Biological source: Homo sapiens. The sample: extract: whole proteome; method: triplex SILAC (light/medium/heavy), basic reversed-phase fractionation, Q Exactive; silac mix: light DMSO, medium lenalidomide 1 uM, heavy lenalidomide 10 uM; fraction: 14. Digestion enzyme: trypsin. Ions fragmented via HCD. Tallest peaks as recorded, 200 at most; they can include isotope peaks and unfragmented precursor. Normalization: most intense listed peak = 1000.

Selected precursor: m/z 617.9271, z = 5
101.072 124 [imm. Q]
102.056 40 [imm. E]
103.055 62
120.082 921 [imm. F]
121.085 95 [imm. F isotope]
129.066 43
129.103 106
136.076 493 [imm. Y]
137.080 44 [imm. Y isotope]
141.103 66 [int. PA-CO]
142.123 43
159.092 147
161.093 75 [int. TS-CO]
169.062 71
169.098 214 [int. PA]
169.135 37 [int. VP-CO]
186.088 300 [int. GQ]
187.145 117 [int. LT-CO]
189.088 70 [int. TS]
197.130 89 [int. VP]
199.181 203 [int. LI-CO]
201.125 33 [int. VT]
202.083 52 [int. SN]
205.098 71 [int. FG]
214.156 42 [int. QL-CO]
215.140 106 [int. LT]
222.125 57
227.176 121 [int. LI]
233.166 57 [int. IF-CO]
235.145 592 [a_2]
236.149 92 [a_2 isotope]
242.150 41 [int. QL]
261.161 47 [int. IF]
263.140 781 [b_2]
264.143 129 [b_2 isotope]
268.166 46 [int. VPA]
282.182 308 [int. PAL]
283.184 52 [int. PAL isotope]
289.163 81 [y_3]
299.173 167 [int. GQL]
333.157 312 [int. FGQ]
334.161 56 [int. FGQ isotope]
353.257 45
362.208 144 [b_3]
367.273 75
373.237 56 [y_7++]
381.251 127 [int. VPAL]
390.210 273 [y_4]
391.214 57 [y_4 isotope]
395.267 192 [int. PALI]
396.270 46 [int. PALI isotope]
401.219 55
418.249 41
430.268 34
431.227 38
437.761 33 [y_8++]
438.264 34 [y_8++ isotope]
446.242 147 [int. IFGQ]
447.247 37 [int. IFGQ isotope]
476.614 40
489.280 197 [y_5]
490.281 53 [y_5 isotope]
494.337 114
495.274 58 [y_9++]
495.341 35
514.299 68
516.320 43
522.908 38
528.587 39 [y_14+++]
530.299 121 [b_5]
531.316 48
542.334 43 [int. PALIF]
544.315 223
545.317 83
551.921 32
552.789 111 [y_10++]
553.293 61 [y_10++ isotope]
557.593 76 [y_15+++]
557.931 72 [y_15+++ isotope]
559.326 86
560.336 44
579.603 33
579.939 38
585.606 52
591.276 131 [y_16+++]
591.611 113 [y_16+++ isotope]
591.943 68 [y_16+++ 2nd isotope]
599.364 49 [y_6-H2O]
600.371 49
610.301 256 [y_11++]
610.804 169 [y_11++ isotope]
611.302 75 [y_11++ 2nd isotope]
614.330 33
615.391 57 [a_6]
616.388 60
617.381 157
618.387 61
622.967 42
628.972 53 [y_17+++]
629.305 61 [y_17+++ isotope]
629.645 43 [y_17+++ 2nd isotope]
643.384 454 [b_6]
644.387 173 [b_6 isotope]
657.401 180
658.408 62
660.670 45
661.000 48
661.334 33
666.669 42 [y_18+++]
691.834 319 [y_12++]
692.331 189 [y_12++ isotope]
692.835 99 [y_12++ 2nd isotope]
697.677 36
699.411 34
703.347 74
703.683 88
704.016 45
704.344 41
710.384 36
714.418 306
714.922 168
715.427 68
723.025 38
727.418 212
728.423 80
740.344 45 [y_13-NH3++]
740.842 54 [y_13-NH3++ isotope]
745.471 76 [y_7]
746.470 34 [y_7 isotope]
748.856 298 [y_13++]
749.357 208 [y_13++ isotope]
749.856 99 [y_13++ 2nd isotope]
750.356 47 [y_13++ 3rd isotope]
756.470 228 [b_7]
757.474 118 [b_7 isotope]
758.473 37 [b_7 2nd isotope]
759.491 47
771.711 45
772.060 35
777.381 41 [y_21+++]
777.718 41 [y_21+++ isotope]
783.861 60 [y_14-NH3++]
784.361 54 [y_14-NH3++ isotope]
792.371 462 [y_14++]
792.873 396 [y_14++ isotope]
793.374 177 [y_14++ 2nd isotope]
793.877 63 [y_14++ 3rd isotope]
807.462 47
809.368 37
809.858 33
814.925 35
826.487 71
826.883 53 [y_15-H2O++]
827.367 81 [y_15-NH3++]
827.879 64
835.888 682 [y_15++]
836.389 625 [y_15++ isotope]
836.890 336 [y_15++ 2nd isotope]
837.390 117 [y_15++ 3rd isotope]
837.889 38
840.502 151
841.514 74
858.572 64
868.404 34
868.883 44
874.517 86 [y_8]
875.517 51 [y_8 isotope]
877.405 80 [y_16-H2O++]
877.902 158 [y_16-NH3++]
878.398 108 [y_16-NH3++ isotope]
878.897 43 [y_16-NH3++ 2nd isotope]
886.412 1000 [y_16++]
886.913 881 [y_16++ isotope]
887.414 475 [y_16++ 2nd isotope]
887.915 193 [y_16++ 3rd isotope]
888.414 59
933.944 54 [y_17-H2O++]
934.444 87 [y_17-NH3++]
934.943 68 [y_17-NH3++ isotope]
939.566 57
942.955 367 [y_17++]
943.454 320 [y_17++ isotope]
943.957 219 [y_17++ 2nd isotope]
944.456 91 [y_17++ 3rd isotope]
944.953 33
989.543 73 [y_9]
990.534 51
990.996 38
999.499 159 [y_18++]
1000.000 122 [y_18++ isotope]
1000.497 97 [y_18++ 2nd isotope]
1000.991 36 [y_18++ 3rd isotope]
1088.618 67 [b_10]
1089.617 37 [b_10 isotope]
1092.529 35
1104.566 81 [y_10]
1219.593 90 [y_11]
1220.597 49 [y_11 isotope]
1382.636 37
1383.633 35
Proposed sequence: VYVPALIFGQLLTSSNYDDDEKKVTGGR
Est. probability: 0.99
PTMs: none
Formula: C138H217N35O45
Calculated mass: 3084.5768 Da
Bonds covered: 20 of 27
Protein match: DNA topoisomerase 2-beta (TOP2B, Q02880)
Location: 156-183
Neutral mass: 3084.599 Da
Order taken from the database: V1-Y2, P4-A5, F8-Q10, G26-R28